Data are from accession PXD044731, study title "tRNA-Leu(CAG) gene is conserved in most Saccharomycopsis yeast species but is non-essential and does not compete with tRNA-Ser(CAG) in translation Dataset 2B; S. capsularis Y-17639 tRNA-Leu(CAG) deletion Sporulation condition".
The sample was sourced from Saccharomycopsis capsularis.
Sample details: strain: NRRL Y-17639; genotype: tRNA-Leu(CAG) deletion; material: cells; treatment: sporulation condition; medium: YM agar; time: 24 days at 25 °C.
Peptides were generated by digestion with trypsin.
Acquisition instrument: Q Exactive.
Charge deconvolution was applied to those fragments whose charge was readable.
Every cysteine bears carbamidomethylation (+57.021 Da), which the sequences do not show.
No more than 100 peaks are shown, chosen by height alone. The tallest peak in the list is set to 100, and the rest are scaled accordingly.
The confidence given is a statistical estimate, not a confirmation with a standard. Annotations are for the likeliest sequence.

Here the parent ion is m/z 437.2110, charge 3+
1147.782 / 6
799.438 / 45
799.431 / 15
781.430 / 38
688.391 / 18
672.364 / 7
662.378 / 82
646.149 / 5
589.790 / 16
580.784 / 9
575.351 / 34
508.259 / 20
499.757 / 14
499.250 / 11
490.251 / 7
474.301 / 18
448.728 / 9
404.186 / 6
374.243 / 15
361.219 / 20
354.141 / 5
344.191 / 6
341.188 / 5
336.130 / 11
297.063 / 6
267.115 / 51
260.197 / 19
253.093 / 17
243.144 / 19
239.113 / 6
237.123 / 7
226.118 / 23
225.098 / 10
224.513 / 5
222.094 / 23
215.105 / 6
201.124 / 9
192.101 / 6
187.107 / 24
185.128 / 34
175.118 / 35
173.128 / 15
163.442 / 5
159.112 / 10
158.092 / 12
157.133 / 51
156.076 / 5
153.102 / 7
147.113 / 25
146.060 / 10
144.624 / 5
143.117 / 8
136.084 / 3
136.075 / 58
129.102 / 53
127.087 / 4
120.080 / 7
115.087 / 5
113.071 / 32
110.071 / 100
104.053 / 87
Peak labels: 175.12 (y1); 361.22 (y3); 474.30 (y4); 575.35 (y5); 662.38 (y6); 799.44 (y7); 508.26 (y9^2); 589.79 (y10^2); 158.09 (y1-17); 344.19 (y3-17); 781.43 (y7-18); 448.73 (y8-18^2); 499.25 (y9-18^2); 580.78 (y10-18^2); 267.12 (a2); 159.11 (int. SV-28); 173.13 (int. LS-28); 187.11 (int. SV); 201.12 (int. LS); 225.10 (int. HS); 253.09 (int. DH); 336.13 (int. TDH-18); 354.14 (int. TDH); 104.05 (Imm-M); 110.07 (Imm-H); 136.08 (Imm-Y)
Candidate: MYTDHSTLSVR [almost certain]
Chemical formula: C55H88N16O19S; Matched intensity: 61%; Bond coverage: 8 of 10; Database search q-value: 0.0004; Source protein: DNA-directed RNA polymerase subunit beta (DASC09_021200, A0AAV5QIN3); Neutral mass: 1308.611 Da; Order not shown by the fragments: T3-D4, S9-V10